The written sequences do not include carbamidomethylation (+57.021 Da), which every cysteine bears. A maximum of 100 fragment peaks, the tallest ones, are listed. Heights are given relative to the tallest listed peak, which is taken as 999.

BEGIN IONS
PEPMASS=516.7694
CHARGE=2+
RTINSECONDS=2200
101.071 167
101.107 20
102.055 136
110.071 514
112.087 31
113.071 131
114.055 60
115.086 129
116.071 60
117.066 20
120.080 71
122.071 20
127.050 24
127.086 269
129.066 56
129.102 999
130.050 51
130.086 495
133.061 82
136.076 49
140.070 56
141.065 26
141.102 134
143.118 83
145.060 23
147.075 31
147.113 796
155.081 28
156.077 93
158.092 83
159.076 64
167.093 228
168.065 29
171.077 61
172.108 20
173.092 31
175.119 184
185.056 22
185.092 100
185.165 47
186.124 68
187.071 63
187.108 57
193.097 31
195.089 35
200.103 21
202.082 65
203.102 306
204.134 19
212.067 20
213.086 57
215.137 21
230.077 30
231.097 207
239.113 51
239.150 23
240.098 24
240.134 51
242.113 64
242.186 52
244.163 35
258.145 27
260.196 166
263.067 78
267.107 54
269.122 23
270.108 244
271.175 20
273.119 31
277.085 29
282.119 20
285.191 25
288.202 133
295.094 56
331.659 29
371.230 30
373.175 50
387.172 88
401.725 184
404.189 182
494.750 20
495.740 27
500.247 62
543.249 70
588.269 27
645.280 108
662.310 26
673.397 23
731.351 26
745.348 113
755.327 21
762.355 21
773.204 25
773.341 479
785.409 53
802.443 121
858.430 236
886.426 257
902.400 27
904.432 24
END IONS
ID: TEEREQIK
Match probability: 0.60
Labelled peaks: 147.113 [y1]; 260.196 [y2]; 673.397 [y5]; 802.443 [y6]; 401.725 [y6²⁺]; 231.097 [b2]; 645.280 [b5]; 773.341 [b6]; 387.172 [b6²⁺]; 886.426 [b7]; 129.102 [y1-H2O]; 130.086 [y1-NH3]; 242.186 [y2-H2O]; 371.230 [y3-NH3]; 785.409 [y6-NH3]; 213.086 [b2-H2O]; 755.327 [b6-H2O]; 203.102 [a2]; 745.348 [a6]; 858.430 [a7]; 543.249 [EREQ internal]; 101.071 [Q immonium]; 101.107 [K immonium]; 102.055 [E immonium]; 112.087 [R-NH3 immonium]

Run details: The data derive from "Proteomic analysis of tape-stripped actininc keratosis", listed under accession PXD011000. Derived from Homo sapiens. Sample details: material: skin stratum corneum (tape strip); clinical group: normal skin. Digested with trypsin. Spectra were recorded on Q Exactive using HCD fragmentation.